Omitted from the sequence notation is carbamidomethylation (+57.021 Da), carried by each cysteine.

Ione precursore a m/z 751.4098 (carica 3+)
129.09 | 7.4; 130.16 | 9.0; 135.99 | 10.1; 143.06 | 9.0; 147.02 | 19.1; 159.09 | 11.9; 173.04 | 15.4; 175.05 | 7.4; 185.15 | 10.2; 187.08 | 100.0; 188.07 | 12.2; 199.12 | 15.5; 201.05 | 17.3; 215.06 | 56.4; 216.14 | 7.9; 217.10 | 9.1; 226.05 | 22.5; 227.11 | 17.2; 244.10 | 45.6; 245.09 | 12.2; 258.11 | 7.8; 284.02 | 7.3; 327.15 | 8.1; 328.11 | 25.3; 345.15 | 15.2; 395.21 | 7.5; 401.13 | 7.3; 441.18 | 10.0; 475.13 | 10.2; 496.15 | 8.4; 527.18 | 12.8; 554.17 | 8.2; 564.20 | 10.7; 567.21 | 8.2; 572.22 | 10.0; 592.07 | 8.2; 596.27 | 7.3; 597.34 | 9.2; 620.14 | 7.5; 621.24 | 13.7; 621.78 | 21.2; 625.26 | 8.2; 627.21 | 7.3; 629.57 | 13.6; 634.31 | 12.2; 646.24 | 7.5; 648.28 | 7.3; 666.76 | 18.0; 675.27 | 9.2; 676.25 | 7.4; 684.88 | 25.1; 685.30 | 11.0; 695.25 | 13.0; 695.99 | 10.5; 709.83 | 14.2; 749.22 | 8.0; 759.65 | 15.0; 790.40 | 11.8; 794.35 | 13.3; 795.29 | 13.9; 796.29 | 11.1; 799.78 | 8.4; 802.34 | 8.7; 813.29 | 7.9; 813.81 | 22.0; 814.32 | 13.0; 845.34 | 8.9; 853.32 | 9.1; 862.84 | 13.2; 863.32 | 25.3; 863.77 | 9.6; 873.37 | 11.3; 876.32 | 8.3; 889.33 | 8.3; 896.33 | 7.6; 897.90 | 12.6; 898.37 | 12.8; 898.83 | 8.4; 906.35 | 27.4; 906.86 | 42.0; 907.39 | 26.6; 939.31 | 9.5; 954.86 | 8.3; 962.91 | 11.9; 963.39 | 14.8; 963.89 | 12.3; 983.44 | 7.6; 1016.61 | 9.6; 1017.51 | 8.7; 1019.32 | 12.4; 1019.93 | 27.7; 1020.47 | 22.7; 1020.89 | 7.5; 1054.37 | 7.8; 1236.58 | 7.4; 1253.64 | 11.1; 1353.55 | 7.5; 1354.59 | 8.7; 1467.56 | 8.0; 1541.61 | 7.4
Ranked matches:
1. TILLSVEENPEREGLLNTPK (prob. 0.99)
Elemental formula: C98H166N26O34; Calculated monoisotopic mass: 2251.2060 Da; Cleavages seen: 11 of 19; Protein: GTP cyclohydrolase 1 (folE, Q117H2); Location: 65-84; Organism: Trichodesmium erythraeum; Measured neutral mass: 2251.208 Da; Stretches of unproven order: T1-I2, E7-N9, P10-G14, L16-N17
Ions assigned: 147.02 = y1 +K, 244.10 = y2 +P, 345.15 = y3 +T, 173.04 = y3^2+, 572.22 = y5 +LN, 685.30 = y6 +L, 1253.64 = y11, 813.81 = y14^2+ +EEN, 862.84 = y15^2+ +V, 906.86 = y16^2+ +S, 963.39 = y17^2+ +L, 1019.93 = y18^2+ +L, 215.06 = b2 +TI, 328.11 = b3 +L, 129.09 = y1-H2O, 226.05 = y2-H2O, 327.15 = y3-H2O, 1236.58 = y11-NH3, 187.08 = a2, 441.18 = b4 or y4-H2O

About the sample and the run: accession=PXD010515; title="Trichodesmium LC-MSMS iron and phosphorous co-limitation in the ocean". The sample was sourced from Trichodesmium erythraeum IMS101. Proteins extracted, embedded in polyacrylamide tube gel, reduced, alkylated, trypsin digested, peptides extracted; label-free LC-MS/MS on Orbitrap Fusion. Experimental condition: strain: IMS101. enzyme=trypsin. These spectra were measured on Orbitrap Fusion. Fragments were measured at unit resolution, so match them within 0.5 m/z.